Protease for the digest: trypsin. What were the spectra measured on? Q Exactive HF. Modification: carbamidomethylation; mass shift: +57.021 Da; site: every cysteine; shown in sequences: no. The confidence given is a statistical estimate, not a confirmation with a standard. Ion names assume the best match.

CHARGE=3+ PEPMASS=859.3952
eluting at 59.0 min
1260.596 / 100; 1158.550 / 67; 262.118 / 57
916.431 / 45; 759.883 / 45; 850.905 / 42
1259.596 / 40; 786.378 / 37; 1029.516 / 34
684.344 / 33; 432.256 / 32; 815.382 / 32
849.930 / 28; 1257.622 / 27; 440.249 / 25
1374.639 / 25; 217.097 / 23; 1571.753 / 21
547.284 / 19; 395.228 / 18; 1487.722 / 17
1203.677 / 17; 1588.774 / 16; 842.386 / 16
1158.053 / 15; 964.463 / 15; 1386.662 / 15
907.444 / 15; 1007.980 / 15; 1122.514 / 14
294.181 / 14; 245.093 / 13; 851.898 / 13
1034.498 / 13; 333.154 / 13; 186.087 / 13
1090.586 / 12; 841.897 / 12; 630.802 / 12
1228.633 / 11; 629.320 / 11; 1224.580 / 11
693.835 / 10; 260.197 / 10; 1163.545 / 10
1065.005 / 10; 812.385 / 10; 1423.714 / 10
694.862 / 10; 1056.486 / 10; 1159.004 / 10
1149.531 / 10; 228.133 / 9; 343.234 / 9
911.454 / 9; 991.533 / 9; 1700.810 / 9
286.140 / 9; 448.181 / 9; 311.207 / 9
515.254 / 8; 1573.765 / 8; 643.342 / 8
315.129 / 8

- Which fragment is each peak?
  - 432.256: y4
- 547.284: y5 +D
- 684.344: y6 +H
- 815.382: y7 +M
- 916.431: y8 +T
- 1029.516: y9 +L
- 515.254: y9^2
- 1158.550: y10 +E
- 1257.622: y11 +V
- 629.320: y11^2
- 1386.662: y12 +E
- 693.835: y12^2
- 1571.753: y14 +GQ
- 786.378: y14^2
- 1700.810: y15 +E
- 850.905: y15^2
- 907.444: y16^2 +L
- 964.463: y17^2 +N
- 1007.980: y18^2 +S
- 1065.005: y19^2 +N
- 1122.514: y20^2 +D
- 262.118: b2 +FN
- 333.154: b3 +A
- 448.181: b4 +D
- 841.897: y15-H2O^2
- 842.386: y15-NH3^2
- 1056.486: y19-NH3^2
- 1149.531: y21-NH3^2
- 245.093: b2-NH3
- 186.087: int NA
- 228.133: int NL
- 315.129: int EGQ

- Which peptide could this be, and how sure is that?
  FNADNSNLEGQEVELTMHDGTVR
Probability: 99%
Likely interfering peptide: KTLNPEFNETFTFK, 2+, precursor 858.44. Ions: y2 294.181, b3 343.234, y3 395.228, y5 643.342, y10 1259.596